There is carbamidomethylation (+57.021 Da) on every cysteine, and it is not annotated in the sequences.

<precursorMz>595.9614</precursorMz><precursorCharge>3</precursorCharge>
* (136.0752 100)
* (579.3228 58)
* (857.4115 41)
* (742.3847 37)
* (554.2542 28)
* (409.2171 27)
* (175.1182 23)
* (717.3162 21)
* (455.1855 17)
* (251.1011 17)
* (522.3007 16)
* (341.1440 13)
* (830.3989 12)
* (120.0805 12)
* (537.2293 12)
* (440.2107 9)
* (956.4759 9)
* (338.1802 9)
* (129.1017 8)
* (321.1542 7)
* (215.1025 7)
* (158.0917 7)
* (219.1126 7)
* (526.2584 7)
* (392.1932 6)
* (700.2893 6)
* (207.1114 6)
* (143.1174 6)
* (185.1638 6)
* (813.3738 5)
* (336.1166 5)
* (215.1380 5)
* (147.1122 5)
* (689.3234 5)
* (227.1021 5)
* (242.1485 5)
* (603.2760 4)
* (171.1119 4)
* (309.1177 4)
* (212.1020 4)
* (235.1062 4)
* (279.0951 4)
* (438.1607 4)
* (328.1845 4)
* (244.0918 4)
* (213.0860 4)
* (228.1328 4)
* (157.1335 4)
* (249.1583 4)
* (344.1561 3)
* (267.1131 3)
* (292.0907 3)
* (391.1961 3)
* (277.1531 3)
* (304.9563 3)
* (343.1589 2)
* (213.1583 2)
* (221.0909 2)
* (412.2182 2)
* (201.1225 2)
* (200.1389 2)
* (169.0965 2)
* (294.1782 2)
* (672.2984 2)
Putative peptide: NPDQVYLVDYGLAYR
Confidence: 0.99
Modifications: none
Share of listed intensity explained: 90%
Bond coverage: 12 of 14
Organism: Mus musculus
Stretches of unproven order: N1-P2, D3-Q4
Peak annotations:
Y immonium	136.0752
int(GL-CO)	143.1174
y1-NH3	158.0917
int(GL)	171.1119
y1	175.1182
int(LV-CO)	185.1638
int(QV-CO)	200.1389
int(AY-CO)	207.1114
b2	212.1020
int(PD)	213.0860
int(LV)	213.1583
int(VD)	215.1025
int(YG)	221.0909
int(QV)	228.1328
int(AY)	235.1062
int(GLA)	242.1485
int(DQ)	244.0918
int(YL-CO)	249.1583
int(DY-CO)	251.1011
int(YL)	277.1531
int(DY)	279.0951
b3-H2O	309.1177
y2-NH3	321.1542
int(LVD)	328.1845
int(DYG)	336.1166
y2	338.1802
int(PDQ)	341.1440
int(DQV)	343.1589
int(QVY)	391.1961
y3-NH3	392.1932
y3	409.2171
b4-NH3	438.1607
int(PDQV)	440.2107
b4	455.1855
y4	522.3007
a5	526.2584
b5-NH3	537.2293
b5	554.2542
y5	579.3228
int(PDQVY)	603.2760
a6	689.3234
b6-NH3	700.2893
b6	717.3162
y6	742.3847
b7-NH3	813.3738
b7	830.3989
y7	857.4115
y8	956.4759

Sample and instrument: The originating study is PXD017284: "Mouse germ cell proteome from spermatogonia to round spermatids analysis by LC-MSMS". Organism of origin: Mus musculus. The sample: material: male germ cells; fraction: fraction 2. The protease used was trypsin. Run on Q Exactive HF, fragmented with HCD.